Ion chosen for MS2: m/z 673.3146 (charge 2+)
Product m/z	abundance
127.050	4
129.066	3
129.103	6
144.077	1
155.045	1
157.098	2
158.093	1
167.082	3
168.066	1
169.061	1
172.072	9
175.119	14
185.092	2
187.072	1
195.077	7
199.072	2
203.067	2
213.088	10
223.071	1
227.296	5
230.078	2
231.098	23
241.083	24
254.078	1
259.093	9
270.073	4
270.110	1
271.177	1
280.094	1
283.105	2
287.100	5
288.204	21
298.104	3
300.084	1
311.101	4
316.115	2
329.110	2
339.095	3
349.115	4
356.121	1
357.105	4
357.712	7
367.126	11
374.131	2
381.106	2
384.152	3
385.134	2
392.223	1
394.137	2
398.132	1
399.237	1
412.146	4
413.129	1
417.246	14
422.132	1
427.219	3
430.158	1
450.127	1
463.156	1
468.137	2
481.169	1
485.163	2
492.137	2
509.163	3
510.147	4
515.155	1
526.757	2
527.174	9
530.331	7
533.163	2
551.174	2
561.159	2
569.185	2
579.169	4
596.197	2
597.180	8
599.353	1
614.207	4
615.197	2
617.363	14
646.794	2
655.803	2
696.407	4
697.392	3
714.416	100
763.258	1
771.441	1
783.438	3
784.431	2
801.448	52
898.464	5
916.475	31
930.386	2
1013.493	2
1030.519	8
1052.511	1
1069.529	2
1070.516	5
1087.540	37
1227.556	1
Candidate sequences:
#1 EEGNDSPSLELR (high, 99%)
PTMs: none
Chemical formula: C54H88N16O24
Precursor mass error: -0.8 ppm
Intensity explained: 76%
Backbone bonds with an ion: 10 of 11
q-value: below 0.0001
Peptide ends: one end was not made by the enzyme
Order not shown by the fragments: none
Peak labels:
mz,ion
144.077,int(GN-CO)
157.098,int(SP-CO)
158.093,y1-NH3+
167.082,int(SP-H2O)
169.061,int(EG-H2O)
172.072,int(GN)
175.119,y1+
185.092,int(SP)
187.072,int(EG)
203.067,int(DS)
230.078,int(ND)
231.098,a2+
241.083,b2-H2O+
259.093,b2+
271.177,y2-NH3+
287.100,int(GND)
288.204,y2+
298.104,b3-H2O+
316.115,b3+
357.712,y6++
374.131,int(GNDS)
392.223,y7-H2O++
399.237,y3-H2O+
412.146,b4-H2O+
413.129,b4-NH3+
417.246,y3+
427.219,int(PSLE)
430.158,b4+
527.174,b5-H2O+
530.331,y4+
599.353,y5-H2O+
614.207,b6-H2O+
615.197,b6-NH3+
617.363,y5+
696.407,y6-H2O+
697.392,y6-NH3+
714.416,y6+
783.438,y7-H2O+
801.448,y7+
898.464,y8-H2O+
916.475,y8+
1013.493,y9-NH3+
1030.519,y9+
1069.529,y10-H2O+
1070.516,y10-NH3+
1087.540,y10+

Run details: The biological material was derived from Arabidopsis thaliana. Conditions of this sample: strain: Col-0; material: seedlings, 7-day-old; extract: streptavidin pull-down of biotinylated proteins, on-bead trypsin digest. Proteolytic enzyme: trypsin. MS2 spectra: HCD, acquired on Orbitrap Exploris 480.